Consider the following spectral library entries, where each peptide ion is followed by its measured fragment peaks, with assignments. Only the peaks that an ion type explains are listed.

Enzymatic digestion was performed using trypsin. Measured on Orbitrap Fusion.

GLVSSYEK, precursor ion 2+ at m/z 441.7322
102.055 18 immonium E
129.102 29 y1-H2O
130.086 19 y1-NH3
136.076 14 immonium Y
143.118 100 a2
147.113 39 y1
159.113 4 VS-CO internal
171.113 34 b2
187.108 7 VS internal
242.187 3 a3
258.145 9 y2-H2O
270.181 5 b3
276.156 12 y2
293.113 4 YE internal
320.124 7 SSY-H2O internal
338.136 4 SSY internal
439.219 10 y3
467.178 6 SSYE internal
526.251 18 y4
595.270 3 y5-H2O
613.283 74 y5
694.339 5 y6-H2O
712.351 62 y6
How sure: 99%

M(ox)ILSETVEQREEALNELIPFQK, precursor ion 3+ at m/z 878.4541
197.128 3 b2-CH4SO
233.131 66 a2
244.093 3 NE internal
245.128 4 PF internal
257.161 4 y2-H2O
258.145 4 y2-NH3
261.126 38 b2
275.171 5 y2
310.213 6 b3-CH4SO
356.199 3 b3-H2O
357.177 3 VEQ internal
373.187 11 PFQ internal
374.210 34 b3
422.239 3 y3
443.234 2 b4-H2O
461.243 3 b4
502.270 3 y4-NH3
519.293 100 y4
632.376 9 y5
745.462 4 y6
758.356 3 b13-NH3^2
766.869 4 b13^2
793.936 3 y13^2
814.892 4 b14-NH3^2
823.410 3 b14^2
857.121 8 precursor-CH4SO^3
874.501 4 y7
922.479 8 y15^2
944.951 8 b16^2
972.012 8 y16^2
988.545 9 y8
1014.029 3 y17-NH3^2
1022.539 15 y17^2
1078.064 3 y18-H2O^2
1078.546 3 y18-NH3^2
1087.060 13 y18^2
1101.621 3 y9
1121.568 3 y19-H2O^2
1122.065 6 y19-NH3^2
1130.577 57 y19^2
1178.112 4 y20-H2O^2
1178.607 9 y20-NH3^2
1187.117 64 y20^2
1628.777 4 b14-NH3
1741.856 13 b15-H2O
How sure: 99%

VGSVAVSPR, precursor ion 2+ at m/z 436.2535
129.102 7 a2
143.118 8 VA-CO internal
157.097 19 b2
158.093 3 y1-NH3
159.113 17 SV-CO internal
171.113 6 VA internal
175.119 18 y1
187.108 7 SV internal
221.126 4 y4-NH3^2
226.118 23 b3-H2O
244.129 17 b3
255.145 8 y2-NH3
272.172 6 y2
315.166 7 GSVA internal
325.187 7 b4-H2O
342.177 6 y3-NH3
349.204 4 y7-H2O^2
359.203 24 y3
377.714 5 y8-H2O^2
396.224 5 b5-H2O
414.232 3 b5
427.248 3 precursor-H2O^2
458.272 45 y4
529.310 100 y5
628.378 17 y6
715.409 18 y7
754.420 3 y8-H2O
772.431 39 y8
How sure: 99%

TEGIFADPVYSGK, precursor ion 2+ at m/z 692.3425
129.102 11 y1-H2O
130.086 3 y1-NH3
136.075 8 immonium Y
143.117 11 GI-CO internal
147.112 5 y1
169.133 3 PV-CO internal
171.113 2 GI internal
187.071 3 EG internal
197.128 4 PV internal
203.102 44 a2
204.134 6 y2
231.097 54 b2
270.108 6 b3-H2O
288.119 78 b3
291.166 15 y3
300.156 6 EGI internal
334.140 4 FAD internal
373.208 39 a4
383.193 6 y7^2
401.205 14 b4
436.220 3 y4-H2O
447.223 2 EGIF internal
454.231 21 y4
492.240 3 y9^2
504.248 4 PVYSG internal
530.261 8 b5-H2O
601.295 3 b6-H2O
632.339 2 y6-H2O
650.352 86 y6
683.339 3 precursor-H2O^2
765.379 28 y7
836.415 42 y8
983.484 100 y9
1096.561 6 y10
1153.588 38 y11
How sure: 99%